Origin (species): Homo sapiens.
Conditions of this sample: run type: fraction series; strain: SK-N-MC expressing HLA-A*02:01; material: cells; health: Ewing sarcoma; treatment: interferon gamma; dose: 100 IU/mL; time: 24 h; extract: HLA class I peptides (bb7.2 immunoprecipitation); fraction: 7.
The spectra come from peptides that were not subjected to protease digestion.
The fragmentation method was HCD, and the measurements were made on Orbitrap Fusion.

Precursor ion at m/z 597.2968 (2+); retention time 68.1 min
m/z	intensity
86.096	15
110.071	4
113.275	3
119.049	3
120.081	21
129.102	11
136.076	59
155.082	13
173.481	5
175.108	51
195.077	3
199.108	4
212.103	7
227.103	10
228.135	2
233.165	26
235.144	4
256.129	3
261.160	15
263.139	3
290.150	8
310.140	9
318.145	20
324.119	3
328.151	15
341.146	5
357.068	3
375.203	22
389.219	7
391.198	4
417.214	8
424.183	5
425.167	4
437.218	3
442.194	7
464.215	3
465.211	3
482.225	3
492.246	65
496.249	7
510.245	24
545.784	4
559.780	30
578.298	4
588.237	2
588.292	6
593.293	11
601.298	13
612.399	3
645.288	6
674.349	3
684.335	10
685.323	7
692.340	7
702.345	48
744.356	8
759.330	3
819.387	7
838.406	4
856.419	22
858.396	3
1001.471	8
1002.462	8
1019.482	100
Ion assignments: 175.11 [y2] | 492.25 [y5] | 593.29 [y6] | 819.39 [y8] | 261.16 [b2] | 375.20 [b3] | 601.30 [b5] | 702.35 [b6] | 856.42 [b8] | 1019.48 [b9] | 684.34 [b6-H2O] | 685.32 [b6-NH3] | 838.41 [b8-H2O] | 1001.47 [b9-H2O] | 1002.46 [b9-NH3] | 233.17 [a2] | 674.35 [a6] | 588.29 [p-H2O++] | 155.08 [internal PG] | 199.11 [internal TP] | 212.10 [internal NP] | 227.10 [internal PE] | 228.14 [internal IN] | 235.14 [internal YV-CO] | 256.13 [internal TPG] | 263.14 [internal YV] | 310.14 [internal PET-H2O] | 318.15 [internal PGY] | 328.15 [internal PET] | 341.15 [internal NPE] | 417.21 [internal PGYV] | 442.19 [internal NPET] | 482.23 [internal PETPG] | 645.29 [internal PETPGY] | 86.10 [immonium L/I] | 120.08 [immonium F] | 136.08 [immonium Y]
Sequence: FINPETPGYVG (confidence 0.99)
PTMs: none | Formula: C56H80N12O17 | Theoretical neutral mass: 1192.5764 Da | Error: +2.2 ppm | Explained intensity: 80% | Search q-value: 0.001 | Organism: Homo sapiens